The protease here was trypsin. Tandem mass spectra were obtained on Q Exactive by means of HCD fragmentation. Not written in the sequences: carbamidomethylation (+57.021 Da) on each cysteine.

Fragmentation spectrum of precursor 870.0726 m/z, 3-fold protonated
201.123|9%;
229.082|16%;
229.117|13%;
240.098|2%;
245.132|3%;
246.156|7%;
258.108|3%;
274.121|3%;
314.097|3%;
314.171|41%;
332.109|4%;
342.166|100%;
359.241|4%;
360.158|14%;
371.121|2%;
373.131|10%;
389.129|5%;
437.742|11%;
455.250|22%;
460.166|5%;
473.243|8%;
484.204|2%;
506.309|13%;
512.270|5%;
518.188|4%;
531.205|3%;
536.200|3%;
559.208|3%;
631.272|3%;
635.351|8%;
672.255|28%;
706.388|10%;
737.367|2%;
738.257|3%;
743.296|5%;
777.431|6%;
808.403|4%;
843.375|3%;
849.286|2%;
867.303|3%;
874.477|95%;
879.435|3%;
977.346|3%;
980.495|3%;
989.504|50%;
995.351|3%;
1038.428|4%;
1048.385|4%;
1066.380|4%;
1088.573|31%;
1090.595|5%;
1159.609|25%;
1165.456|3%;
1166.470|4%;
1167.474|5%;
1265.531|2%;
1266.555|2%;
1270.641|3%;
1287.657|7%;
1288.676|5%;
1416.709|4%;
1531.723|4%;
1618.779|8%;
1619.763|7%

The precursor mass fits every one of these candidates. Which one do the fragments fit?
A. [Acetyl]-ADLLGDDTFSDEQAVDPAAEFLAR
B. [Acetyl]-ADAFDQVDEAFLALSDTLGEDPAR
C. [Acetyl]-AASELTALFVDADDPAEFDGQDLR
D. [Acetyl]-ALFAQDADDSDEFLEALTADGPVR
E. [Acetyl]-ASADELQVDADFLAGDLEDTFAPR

A ([Acetyl]-ADLLGDDTFSDEQAVDPAAEFLAR). Matching the b and y ions to the spectrum gives 19 for A, 2 for B, 0 for C, 2 for D and 0 for E.

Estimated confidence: secure
Assigned peaks:
mz,ion
201.123,DL-CO internal
229.082,b2
229.117,DL internal
240.098,EQ-H2O internal
246.156,y2
258.108,EQ internal
314.097,DDT-H2O internal
314.171,a3
332.109,DDT internal
342.166,b3
359.241,y3
389.129,GDDT internal
437.742,y8^2
455.250,b4
460.166,SDEQ internal
506.309,y4
512.270,b5
635.351,y5
706.388,y6
777.431,y7
843.375,b8
874.477,y8
989.504,y9
1088.573,y10
1159.609,y11
1270.641,y12-NH3
1287.657,y12
1416.709,y13
1618.779,y15